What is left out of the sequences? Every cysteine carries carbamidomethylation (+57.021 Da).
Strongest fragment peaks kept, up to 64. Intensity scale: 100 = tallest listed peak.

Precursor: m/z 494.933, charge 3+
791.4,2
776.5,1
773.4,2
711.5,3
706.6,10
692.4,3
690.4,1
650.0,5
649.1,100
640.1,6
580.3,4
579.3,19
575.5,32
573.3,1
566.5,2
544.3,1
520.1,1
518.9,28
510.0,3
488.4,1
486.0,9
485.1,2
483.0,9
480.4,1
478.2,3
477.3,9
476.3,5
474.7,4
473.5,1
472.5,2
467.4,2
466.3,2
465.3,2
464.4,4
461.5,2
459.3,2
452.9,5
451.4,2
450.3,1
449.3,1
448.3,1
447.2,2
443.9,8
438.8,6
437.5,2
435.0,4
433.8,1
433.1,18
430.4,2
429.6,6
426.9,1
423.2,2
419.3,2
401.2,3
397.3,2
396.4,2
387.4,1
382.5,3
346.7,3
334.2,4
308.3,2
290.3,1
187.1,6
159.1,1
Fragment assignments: {"b2": 187.1, "b3": 334.2, "y6++": 346.7, "b7++": 396.4, "y11+++": 433.1, "b4": 447.2, "y8++": 461.5, "y4": 464.4, "y4 M+1": 465.3, "y9++": 518.9, "y10++": 575.5, "y5": 579.3, "y5 M+1": 580.3, "y11++": 649.1, "y6": 692.4, "y12++": 706.6}
Sequence: ADFLDKTLDGFIK
Confidence in the match: secure
Modifications: none
Molecular formula: C69H107N15O21
Monoisotopic mass: 1481.7766 Da
Bond coverage: 8 of 12
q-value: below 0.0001
Precursor neutral mass: 1481.777 Da

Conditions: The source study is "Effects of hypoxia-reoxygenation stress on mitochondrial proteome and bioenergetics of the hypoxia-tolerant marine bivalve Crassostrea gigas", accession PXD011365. The biological material was derived from Magallana gigas. The study asks how hypoxia-reoxygenation stress changes mitochondrial function and the mitochondrial proteome and phosphoproteome of the hypoxia-tolerant Pacific oyster. Gill mitochondria from oysters exposed to normoxia (control), 24 h hypoxia, or hypoxia followed by 1 h reoxygenation were analysed. Total mitochondrial proteome (n=3 per condition) and phosphoprotein-enriched fractions (n=5 per condition) were measured. Sample conditions: material: gill mitochondria; extract: phosphoprotein-enriched mitochondrial proteins. The peptides come from proteins digested with trypsin. The experiment used CID for fragmentation. Fragments were measured at unit resolution, so match them within 0.5 m/z.